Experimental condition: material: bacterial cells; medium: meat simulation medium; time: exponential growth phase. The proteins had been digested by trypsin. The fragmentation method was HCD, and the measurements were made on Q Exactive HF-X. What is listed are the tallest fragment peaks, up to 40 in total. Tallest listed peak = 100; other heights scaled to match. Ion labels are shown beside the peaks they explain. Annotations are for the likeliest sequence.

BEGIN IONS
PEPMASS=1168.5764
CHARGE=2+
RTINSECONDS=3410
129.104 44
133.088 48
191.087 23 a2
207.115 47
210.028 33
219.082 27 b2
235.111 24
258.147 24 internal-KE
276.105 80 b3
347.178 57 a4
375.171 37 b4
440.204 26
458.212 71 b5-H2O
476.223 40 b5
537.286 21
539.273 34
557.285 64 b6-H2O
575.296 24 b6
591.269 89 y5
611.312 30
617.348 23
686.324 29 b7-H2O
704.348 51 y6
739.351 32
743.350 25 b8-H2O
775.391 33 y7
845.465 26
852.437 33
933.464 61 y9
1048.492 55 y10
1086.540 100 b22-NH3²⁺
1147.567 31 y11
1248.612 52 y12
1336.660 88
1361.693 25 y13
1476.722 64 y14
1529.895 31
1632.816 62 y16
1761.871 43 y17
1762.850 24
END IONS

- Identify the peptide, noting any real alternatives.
  1) SMGVTVEGVDLTVDGTAIKEDAE	0.99

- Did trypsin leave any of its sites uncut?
  1 skipped, after K19.